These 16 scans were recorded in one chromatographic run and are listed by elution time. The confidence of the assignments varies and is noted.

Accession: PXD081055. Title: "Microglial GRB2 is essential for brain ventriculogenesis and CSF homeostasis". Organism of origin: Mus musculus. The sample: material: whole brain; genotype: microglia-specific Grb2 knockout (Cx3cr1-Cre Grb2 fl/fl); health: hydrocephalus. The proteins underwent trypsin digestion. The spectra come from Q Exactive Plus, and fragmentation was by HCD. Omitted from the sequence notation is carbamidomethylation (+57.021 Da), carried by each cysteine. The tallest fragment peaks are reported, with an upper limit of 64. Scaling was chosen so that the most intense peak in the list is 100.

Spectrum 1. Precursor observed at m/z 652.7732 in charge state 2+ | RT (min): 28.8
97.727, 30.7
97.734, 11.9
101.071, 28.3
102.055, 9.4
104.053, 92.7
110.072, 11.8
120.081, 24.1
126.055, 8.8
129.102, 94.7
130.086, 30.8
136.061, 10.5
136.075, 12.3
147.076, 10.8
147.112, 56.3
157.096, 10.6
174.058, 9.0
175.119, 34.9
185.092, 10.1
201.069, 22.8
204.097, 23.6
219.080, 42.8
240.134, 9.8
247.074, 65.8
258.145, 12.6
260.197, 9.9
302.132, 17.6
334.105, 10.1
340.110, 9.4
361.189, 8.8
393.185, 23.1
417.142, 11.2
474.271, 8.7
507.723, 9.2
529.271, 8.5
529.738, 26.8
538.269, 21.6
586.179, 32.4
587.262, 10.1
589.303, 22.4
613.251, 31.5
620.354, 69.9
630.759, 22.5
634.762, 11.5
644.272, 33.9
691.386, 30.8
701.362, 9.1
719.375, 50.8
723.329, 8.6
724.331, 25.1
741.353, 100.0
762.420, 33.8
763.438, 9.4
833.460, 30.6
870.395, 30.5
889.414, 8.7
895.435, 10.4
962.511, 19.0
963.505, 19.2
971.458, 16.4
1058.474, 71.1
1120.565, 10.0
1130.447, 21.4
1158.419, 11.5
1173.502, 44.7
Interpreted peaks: 147.112: y1 +K | 719.375: y6 | 870.395: y7 +E(na) | 971.458: y8 +T | 1058.474: y9 +S | 529.738: y9(2+) | 1173.502: y10 +D | 587.262: y10(2+) | 247.074: b2 +MD | 334.105: b3 +S | 586.179: b5 +TE(na) | 1158.419: b10 | 129.102: y1-H2O | 130.086: y1-NH3 | 258.145: y2-NH3 | 701.362: y6-H2O | 417.142: b4-H2O | 219.080: a2 | 1130.447: a10 | 644.272: precursor-NH3(2+) | 340.110: internal STE(na) | 101.071: imm. Q | 104.053: imm. M | 136.075: imm. Y
Shortlist:
1) MDSTEPPYSQK with a sodium ion in place of a proton (+21.982 Da) (unlocalised) - fairly high, 90%

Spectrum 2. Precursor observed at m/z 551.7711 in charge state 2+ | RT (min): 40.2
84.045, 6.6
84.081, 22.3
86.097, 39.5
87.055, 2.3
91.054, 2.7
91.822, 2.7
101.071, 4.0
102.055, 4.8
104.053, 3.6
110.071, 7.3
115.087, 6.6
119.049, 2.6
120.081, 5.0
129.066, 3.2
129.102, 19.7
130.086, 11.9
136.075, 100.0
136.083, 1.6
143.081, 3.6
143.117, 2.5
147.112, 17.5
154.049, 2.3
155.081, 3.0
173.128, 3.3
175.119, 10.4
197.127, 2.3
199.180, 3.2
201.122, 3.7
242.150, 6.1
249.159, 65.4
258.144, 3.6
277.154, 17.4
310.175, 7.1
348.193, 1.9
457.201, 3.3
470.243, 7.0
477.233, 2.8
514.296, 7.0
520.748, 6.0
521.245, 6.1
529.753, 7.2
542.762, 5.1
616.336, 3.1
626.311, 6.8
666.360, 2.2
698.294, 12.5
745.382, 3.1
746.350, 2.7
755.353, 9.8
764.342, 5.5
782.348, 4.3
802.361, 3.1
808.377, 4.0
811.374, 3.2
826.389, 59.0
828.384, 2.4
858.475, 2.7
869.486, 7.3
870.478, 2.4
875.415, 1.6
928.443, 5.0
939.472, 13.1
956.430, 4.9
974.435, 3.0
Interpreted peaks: 147.112: y1 +K | 626.311: y6 | 755.353: y7 +E | 826.389: y8 +A | 939.472: y9 +L | 470.243: y9(2+) | 277.154: b2 +YL | 348.193: b3 +A | 477.233: b4 +E | 956.430: b9 | 129.102: y1-H2O | 130.086: y1-NH3 | 808.377: y8-H2O | 249.159: a2 | 542.762: precursor-H2O(2+) | 84.045: imm. E-H2O | 84.081: imm. K-NH3 | 86.097: imm. L/I | 102.055: imm. E | 136.075: imm. Y
Shortlist:
1) YLAEVATGEK, carrying a sodium ion in place of a proton (+21.982 Da) at an undetermined site - fairly high, 90%

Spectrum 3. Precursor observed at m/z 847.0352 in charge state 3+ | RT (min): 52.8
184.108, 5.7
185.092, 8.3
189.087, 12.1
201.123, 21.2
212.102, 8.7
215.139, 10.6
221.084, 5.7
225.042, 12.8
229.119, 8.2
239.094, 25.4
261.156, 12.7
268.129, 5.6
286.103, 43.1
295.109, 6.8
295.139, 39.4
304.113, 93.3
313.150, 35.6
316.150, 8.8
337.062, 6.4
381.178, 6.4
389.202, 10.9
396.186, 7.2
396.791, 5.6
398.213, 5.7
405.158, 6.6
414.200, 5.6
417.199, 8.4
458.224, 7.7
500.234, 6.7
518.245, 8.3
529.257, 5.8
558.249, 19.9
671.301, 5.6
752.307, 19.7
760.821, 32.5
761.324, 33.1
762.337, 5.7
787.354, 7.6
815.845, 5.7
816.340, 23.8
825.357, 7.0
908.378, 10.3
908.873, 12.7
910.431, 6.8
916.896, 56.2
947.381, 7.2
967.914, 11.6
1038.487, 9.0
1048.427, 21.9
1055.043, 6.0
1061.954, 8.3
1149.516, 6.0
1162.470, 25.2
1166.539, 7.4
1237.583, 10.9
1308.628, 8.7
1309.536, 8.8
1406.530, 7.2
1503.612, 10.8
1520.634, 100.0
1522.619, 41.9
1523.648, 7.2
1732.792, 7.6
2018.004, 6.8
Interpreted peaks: 261.156: y2 +NK | 398.213: y3 +H | 558.249: y4 +C | 787.354: y6 +TQ | 947.381: y7 +C | 1048.427: y8 +T | 1162.470: y9 +N | 1309.536: y10 +F | 1520.634: y12 +PN | 760.821: y12(2+) | 916.896: y15(2+) +PSQ | 189.087: b2 +TS | 304.113: b3 +D | 417.199: b4 +L | 518.245: b5 +T | 1503.612: y12-NH3 | 752.307: y12-NH3(2+) | 815.845: y13-H2O(2+) | 816.340: y13-NH3(2+) | 908.378: y15-NH3(2+) | 286.103: b3-H2O | 500.234: b5-H2O | 389.202: a4 | 184.108: internal PN-CO | 185.092: internal PS | 201.123: internal DL-CO | 212.102: internal PN | 215.139: internal LT | 229.119: internal DL | 295.139: internal PSQ-H2O | 313.150: internal PSQ | 316.150: internal SDL | 414.200: internal TPSQ | 761.324: y12(2+) M+1 | 908.873: y15-NH3(2+) M+1
Shortlist:
1) TSDLTSTPSQPNFNTCTQCHNK picked at isotope +1 - medium, 65%
2) TSDLTSTPSQ(deam)PNFNTCTQCHNK - very low, 10%
3) none of these - very low, 25%

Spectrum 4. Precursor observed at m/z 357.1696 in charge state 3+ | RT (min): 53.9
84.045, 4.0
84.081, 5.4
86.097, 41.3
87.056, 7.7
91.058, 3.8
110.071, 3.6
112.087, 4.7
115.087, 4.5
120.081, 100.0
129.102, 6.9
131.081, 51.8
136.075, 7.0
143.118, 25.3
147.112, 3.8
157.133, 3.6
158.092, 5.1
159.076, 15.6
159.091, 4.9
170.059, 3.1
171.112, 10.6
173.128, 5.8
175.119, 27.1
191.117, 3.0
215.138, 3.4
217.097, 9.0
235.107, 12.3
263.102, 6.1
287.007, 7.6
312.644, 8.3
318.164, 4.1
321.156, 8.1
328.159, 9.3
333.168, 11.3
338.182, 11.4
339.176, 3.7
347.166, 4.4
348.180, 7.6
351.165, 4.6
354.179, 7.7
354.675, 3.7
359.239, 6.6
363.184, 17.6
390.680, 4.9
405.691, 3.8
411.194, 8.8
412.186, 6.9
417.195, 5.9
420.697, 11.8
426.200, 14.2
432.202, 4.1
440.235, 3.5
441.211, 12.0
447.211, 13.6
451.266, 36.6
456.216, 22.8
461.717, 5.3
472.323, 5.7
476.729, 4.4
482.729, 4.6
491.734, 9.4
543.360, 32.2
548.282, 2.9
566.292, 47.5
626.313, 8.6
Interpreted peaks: none
Shortlist: no reliable match

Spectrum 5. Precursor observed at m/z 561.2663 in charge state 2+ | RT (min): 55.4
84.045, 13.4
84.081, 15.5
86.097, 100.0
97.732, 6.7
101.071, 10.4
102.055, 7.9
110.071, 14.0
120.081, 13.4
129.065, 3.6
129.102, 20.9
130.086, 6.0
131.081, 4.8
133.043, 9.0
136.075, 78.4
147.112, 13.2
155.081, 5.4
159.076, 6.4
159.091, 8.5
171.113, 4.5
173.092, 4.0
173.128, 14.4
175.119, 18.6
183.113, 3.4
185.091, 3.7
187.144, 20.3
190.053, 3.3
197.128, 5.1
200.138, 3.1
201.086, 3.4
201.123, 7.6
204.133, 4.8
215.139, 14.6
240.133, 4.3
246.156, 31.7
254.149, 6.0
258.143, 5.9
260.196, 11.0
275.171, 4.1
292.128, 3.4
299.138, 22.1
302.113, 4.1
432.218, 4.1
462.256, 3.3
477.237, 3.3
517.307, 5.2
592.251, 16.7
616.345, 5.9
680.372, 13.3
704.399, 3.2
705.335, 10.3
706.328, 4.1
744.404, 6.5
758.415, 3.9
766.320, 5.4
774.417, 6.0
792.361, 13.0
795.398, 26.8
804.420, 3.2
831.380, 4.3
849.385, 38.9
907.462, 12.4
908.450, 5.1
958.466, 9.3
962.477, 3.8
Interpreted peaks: 175.119: y1 +R | 517.307: y4 +QTL | 680.372: y5 +Y | 795.398: y6 +D | 958.466: y7 +Y | 299.138: a2 | 84.045: imm. Q-NH3 | 86.097: imm. L/I | 101.071: imm. Q | 136.075: imm. Y
Shortlist:
1) YYDYQTLR - fairly high, 85%
2) none of these - very low, 15%

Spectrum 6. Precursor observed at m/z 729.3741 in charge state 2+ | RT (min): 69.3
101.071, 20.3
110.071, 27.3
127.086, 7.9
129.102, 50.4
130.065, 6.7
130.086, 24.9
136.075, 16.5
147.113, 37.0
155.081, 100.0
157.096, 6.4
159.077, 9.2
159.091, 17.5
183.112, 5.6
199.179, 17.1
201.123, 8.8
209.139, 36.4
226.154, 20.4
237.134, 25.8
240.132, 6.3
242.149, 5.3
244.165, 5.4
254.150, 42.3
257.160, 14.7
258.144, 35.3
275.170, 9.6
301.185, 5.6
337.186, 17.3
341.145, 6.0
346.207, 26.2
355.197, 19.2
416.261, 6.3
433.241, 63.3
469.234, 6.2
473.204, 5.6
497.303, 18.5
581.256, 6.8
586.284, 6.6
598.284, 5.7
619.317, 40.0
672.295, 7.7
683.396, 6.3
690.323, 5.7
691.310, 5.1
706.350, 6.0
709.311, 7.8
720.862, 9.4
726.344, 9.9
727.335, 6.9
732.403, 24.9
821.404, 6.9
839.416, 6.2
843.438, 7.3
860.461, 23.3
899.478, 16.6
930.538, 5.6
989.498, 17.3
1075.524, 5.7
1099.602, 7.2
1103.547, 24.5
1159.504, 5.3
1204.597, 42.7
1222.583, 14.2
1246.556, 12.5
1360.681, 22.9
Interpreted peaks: 147.113: y1 +K | 275.170: y2 +Q | 346.207: y3 +A | 433.241: y4 +S | 619.317: y5 +W | 732.403: y6 +L | 860.461: y7 +Q | 989.498: y8 +E | 1103.547: y9 +N | 1204.597: y10 +T | 1360.681: y12 +GV | 155.081: b2 +PG | 254.150: b3 +V | 355.197: b4 +T | 469.234: b5 +N | 598.284: b6 +E | 726.344: b7 +Q | 839.416: b8 +L | 129.102: y1-H2O | 130.086: y1-NH3 | 257.160: y2-H2O | 258.144: y2-NH3 | 843.438: y7-NH3 | 337.186: b4-H2O | 581.256: b6-NH3 | 709.311: b7-NH3 | 821.404: b8-H2O | 127.086: a2 | 226.154: a3 | 720.862: precursor-NH3(2+) | 157.096: internal GV | 159.077: internal SA | 183.112: internal VT-H2O | 201.123: internal VT | 242.149: internal QL | 101.071: imm. Q | 159.091: imm. W
Shortlist:
1) PGVTNEQLWSAQK - high, 99%

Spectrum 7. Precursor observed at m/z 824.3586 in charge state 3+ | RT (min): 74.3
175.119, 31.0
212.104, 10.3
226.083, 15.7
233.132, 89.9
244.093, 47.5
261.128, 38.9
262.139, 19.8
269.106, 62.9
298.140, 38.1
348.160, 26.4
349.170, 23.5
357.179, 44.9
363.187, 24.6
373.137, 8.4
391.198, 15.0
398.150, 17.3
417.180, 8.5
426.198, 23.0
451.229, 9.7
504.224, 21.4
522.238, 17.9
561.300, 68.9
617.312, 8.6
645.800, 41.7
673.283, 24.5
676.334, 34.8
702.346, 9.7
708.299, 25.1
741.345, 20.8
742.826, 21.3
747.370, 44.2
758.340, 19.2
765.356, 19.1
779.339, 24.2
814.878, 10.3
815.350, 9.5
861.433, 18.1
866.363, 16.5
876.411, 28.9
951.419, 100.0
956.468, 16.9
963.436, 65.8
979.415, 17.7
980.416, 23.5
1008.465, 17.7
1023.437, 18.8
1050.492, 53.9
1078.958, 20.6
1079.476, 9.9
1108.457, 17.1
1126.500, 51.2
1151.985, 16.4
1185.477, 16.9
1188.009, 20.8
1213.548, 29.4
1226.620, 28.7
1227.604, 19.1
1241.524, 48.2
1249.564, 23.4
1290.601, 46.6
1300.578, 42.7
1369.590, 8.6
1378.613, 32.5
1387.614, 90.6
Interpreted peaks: 175.119: y1 +R | 391.198: y3 +SE | 561.300: y5 +GL | 676.334: y6 +D | 747.370: y7 +A | 876.411: y8 +E | 963.436: y9 +S | 1126.500: y10 +Y | 1241.524: y11 +D | 742.826: y13(2+) +DK | 1023.437: y18(2+) | 1151.985: y20(2+) +EQ | 298.140: b3 +PAE | 426.198: b4 +Q | 741.345: b7 +SLD | 673.283: b12(2+) | 1078.958: y19-NH3(2+) | 244.093: internal ADG | 357.179: internal ADGL | 373.137: internal EADG
Shortlist:
1) PAEQSLDMDDKDYSEADGLSER - high, 99%

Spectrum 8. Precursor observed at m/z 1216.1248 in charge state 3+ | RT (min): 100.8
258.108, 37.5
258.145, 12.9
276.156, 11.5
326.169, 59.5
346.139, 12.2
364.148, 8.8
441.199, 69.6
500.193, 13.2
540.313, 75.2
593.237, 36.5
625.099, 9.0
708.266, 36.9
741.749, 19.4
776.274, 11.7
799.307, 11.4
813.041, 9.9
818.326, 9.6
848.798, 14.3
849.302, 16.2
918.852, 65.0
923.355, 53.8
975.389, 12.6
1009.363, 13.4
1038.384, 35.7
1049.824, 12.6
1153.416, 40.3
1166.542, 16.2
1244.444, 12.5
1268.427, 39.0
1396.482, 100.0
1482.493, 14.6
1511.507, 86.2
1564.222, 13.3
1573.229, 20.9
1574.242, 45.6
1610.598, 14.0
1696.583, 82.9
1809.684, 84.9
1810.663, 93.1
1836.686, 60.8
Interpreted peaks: 276.156: y2 +EK | 593.237: y5 +SDD | 708.266: y6 +D | 923.355: y8 +SQ | 1038.384: y9 +D | 1153.416: y10 +D | 1268.427: y11 +D | 1396.482: y13 +GA | 1511.507: y14 +D | 1610.598: y15 +V | 1836.686: y17 +PE | 918.852: y17(2+) | 975.389: y18(2+) +L | 364.148: b3 +FSE | 1009.363: b8 | 1482.493: b13 | 741.749: b13(2+) | 1696.583: b15 +VD | 848.798: b15(2+) | 1809.684: b16 +L | 258.145: y2-H2O | 818.326: y7-H2O | 346.139: b3-H2O | 326.169: internal DLP | 441.199: internal PEVD | 849.302: b15(2+) M+1
Shortlist:
1) FSEMMDHMGGDEDVDLPEVDGADDDSQDSDDEK picked at isotope +1 - fairly high, 90%

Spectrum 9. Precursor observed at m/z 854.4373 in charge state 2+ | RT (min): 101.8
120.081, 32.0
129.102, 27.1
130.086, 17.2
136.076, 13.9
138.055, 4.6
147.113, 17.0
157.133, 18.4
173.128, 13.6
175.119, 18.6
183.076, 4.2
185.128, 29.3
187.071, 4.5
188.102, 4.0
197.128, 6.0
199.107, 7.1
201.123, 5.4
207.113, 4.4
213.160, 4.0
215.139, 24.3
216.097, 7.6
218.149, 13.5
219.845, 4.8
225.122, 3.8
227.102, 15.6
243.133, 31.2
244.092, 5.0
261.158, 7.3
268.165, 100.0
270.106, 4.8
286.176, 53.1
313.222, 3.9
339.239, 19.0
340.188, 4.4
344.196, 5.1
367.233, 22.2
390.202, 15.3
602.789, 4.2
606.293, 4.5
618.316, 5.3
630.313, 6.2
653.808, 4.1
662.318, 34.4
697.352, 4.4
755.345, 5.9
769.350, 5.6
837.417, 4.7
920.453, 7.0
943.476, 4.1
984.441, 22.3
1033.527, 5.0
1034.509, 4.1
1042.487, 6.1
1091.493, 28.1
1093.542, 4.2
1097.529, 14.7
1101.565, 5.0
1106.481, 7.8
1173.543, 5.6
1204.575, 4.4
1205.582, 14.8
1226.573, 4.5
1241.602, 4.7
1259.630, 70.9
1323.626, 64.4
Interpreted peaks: 147.113: y1 +K | 218.149: y2 +A | 606.293: y5 +VCE | 769.350: y6 +Y | 1091.493: y9 +GQH | 1204.575: y10 +L | 602.789: y10(2+) | 243.133: b2 +EL | 390.202: b3 +F | 1101.565: b9 | 129.102: y1-H2O | 130.086: y1-NH3 | 201.123: y2-NH3 | 225.122: b2-H2O | 215.139: a2 | 120.081: imm. F | 136.076: imm. Y | 1205.582: y10 M+1
Shortlist:
1) ELFLLGQHYVCEAK picked at isotope +1 - fairly high, 95%
Further peaks fit a co-eluting peptide: ALTVPELTQQM(ox)FDAK, charge 2, m/z 854.43; its peaks: 185.128: b2 | 286.176: b3 | 984.441: y8 | 1097.529: y9 | 1226.573: y10 | 1323.626: y11

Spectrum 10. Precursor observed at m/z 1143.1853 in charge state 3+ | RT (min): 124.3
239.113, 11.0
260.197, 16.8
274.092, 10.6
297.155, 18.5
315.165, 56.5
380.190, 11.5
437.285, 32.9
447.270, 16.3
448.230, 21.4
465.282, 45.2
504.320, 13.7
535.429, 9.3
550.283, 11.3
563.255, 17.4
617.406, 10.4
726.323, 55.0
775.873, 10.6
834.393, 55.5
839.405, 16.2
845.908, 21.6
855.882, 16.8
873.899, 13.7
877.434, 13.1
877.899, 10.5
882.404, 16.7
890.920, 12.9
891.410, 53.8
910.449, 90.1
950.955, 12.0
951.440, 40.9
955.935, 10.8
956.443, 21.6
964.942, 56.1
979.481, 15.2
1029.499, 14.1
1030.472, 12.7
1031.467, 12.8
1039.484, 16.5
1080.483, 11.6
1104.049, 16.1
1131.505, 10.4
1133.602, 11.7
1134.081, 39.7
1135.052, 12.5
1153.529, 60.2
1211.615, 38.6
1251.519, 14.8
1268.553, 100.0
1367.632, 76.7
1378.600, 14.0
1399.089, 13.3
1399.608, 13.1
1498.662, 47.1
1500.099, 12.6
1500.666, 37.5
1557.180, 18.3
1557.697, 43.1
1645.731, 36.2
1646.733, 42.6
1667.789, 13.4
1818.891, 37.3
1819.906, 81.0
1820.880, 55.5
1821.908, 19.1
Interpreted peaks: 260.197: y2 +LK | 890.920: y17(2+) | 1399.608: y26(2+) | 1645.731: b15 | 951.440: b18(2+) +KAG | 1131.505: b21(2+) +TVC | 882.404: y17-NH3(2+) | 1646.733: b15 M+1
Shortlist:
1) CLPVASFNFSTCSSSKAGTVCSGNGVCSNELK picked at isotope +2 - low, 50%
2) none of these - low, 50%

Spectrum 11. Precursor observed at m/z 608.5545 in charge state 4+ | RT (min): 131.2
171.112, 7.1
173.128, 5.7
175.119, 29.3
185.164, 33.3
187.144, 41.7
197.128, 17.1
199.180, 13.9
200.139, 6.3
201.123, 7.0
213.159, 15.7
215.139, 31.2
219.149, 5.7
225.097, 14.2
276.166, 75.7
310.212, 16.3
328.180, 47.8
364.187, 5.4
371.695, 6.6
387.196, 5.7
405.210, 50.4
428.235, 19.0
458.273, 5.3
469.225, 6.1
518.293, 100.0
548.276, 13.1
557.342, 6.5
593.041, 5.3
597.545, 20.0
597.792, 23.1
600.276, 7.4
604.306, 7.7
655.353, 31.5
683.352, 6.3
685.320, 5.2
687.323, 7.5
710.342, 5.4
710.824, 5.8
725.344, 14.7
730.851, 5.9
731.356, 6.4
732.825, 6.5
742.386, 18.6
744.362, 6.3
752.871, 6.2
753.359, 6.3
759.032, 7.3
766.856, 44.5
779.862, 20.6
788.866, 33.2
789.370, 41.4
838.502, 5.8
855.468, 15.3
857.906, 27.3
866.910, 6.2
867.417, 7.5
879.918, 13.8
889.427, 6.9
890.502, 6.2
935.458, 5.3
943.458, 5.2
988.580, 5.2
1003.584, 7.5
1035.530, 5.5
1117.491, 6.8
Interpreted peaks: 175.119: y1 +R | 276.166: y2 +T | 405.210: y3 +E | 518.293: y4 +I | 655.353: y5 +H | 328.180: y5(2+) | 742.386: y6 +S | 371.695: y6(2+) | 855.468: y7 +L | 428.235: y7(2+) | 683.352: y13(2+) | 215.139: b2 +LT | 731.356: b14(2+) | 788.866: b15(2+) +D | 387.196: y3-H2O | 548.276: y10-NH3(2+) | 197.128: b2-H2O | 310.212: b3-H2O | 779.862: b15-H2O(2+) | 879.918: b17-H2O(2+) | 187.144: a2 | 171.112: internal VA | 173.128: internal LS-CO | 201.123: internal LS | 225.097: internal SH | 789.370: b15(2+) M+1
Shortlist:
1) LTLYDIAHTPGVAADLSHIETR, carrying a calcium ion in place of two protons (+37.947 Da) at an undetermined site - low, 40%
2) none of these - low, 60%

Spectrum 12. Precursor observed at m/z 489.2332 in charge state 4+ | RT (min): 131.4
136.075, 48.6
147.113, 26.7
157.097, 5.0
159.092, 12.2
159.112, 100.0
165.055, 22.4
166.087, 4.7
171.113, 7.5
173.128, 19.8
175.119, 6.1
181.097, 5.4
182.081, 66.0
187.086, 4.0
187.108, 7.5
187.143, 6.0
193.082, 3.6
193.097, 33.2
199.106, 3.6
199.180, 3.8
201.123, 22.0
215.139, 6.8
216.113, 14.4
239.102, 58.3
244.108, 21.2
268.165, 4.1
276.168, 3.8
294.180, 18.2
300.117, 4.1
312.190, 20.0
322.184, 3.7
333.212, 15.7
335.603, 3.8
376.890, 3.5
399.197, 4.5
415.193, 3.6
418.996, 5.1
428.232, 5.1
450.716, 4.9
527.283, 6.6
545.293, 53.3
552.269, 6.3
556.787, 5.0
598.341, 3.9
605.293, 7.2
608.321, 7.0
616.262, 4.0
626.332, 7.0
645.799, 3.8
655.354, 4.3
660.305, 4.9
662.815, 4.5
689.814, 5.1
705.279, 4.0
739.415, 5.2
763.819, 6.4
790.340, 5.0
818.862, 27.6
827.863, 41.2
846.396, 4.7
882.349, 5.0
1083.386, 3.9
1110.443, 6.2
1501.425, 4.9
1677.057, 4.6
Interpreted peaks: 147.113: y1 +K | 333.212: y3 +SV | 545.293: y5 +PD | 605.293: y10(2+) | 827.863: y15(2+) | 201.123: b2 +IS | 527.283: y5-H2O | 689.814: y12-NH3(2+) | 818.862: y15-H2O(2+) | 173.128: a2 | 300.117: internal PDS | 159.092: imm. W
Shortlist:
1) ISVGSDADLVIWDPDSVK + a calcium ion in place of two protons (+37.947 Da) (site open) - low, 40%
2) none of these - low, 60%

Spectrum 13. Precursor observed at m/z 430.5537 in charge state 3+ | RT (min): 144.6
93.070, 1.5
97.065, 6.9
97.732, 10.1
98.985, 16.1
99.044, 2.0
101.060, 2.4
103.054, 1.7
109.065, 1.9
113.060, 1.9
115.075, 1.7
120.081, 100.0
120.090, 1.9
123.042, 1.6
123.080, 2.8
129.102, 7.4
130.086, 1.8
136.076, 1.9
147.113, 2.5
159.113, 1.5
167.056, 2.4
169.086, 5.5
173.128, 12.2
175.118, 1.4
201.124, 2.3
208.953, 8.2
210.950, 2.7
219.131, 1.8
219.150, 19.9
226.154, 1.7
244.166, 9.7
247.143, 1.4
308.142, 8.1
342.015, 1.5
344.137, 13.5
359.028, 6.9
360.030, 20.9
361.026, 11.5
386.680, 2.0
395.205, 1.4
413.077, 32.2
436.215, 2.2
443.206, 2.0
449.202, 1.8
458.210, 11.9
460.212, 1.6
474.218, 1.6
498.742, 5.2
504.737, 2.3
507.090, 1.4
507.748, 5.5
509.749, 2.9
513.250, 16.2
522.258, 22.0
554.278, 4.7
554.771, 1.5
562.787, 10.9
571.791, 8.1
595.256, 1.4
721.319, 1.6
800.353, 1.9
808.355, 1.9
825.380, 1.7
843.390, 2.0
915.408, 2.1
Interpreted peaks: 147.113: y1 +K | 244.166: y2 +P | 843.390: y7 | 522.258: y9(2+) +SI | 571.791: y10(2+) +V | 247.143: b2 +FV | 800.353: b7 | 129.102: y1-H2O | 130.086: y1-NH3 | 226.154: y2-H2O | 825.380: y7-H2O | 513.250: y9-H2O(2+) | 562.787: y10-H2O(2+) | 219.150: a2 | 173.128: internal SI-CO | 201.124: internal SI | 120.081: imm. F
Shortlist:
1) FVSISDLFVPK plus a calcium ion in place of two protons (+37.947 Da), site not determined - fairly high, 90%

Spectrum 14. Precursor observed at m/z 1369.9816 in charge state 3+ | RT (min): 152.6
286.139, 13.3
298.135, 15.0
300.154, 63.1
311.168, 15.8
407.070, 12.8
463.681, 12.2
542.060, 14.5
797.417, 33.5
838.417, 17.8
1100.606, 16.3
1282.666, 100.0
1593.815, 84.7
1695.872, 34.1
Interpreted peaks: 1282.666: y11 | 1593.815: y14 +PDV | 797.417: y14(2+) | 300.154: b3 +VEA | 286.139: internal AVD
Shortlist:
1) VEAVDADCSPQFSQICSYEILTPDVPFTVDKDGYIK picked at isotope +1 - low, 60%
2) none of these - low, 40%

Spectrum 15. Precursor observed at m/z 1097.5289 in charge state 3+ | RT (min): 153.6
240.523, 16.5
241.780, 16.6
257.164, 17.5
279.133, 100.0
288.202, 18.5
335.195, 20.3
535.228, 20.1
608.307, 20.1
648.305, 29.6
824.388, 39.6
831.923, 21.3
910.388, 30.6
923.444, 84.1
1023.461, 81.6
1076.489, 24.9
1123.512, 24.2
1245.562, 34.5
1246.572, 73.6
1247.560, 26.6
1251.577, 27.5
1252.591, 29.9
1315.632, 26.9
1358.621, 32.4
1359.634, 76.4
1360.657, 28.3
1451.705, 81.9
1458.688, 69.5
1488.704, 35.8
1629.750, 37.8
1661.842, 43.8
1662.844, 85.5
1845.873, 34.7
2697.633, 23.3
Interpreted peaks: 335.195: y3 +TSK | 608.307: y6 +AAM | 824.388: y8 +TD | 923.444: y9 +V | 1251.577: y12 +EQA | 1451.705: y14 +SL | 1661.842: y16 +PI | 1488.704: y27(2+) | 910.388: b8 | 1023.461: b9 +L | 1629.750: b14 | 1360.657: y25-H2O(2+) | 535.228: b5-H2O | 648.305: b6-H2O | 1076.489: b19-NH3(2+) | 1662.844: y16 M+1
Shortlist:
1) GQEHTIDELKQ(deam)DSFPISLEQAVTDAAMTSK - medium, 70%
2) none of these - very low, 30%

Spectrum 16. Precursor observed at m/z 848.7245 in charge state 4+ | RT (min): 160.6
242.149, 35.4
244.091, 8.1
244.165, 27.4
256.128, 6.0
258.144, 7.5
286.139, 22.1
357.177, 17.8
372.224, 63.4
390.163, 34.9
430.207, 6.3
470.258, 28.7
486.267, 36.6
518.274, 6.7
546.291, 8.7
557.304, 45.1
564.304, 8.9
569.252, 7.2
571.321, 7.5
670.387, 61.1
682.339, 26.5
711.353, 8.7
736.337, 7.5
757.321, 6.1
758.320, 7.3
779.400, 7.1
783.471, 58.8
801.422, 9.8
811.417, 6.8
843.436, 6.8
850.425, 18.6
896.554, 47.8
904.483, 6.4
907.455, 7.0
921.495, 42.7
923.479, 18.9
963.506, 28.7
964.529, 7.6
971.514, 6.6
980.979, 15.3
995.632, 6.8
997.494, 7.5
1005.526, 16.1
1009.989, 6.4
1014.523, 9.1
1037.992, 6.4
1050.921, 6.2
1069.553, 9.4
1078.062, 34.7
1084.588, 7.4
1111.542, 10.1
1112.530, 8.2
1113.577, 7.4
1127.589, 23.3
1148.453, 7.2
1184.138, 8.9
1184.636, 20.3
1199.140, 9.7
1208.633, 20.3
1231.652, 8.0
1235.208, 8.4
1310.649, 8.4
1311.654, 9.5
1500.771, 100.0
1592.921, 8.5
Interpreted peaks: 372.224: y3 +PQK | 486.267: y4 +N | 557.304: y5 +A | 670.387: y6 +L | 783.471: y7 +L | 896.554: y8 +L | 995.632: y9 +V | 1592.921: y15 | 242.149: b2 +LQ | 923.479: b9 | 258.144: y2-NH3 | 256.128: internal PSA | 430.207: internal PAFN | 470.258: internal PSAIT | 569.252: internal PPSGTE
Shortlist:
1) LQPPSGTELPAFNPIVHPSAITQVLLLANPQK picked at isotope +1 - low, 60%
2) LQPPSGTELPAFN(deam)PIVHPSAITQVLLLANPQK - very low, 20%
3) none of these - very low, 20%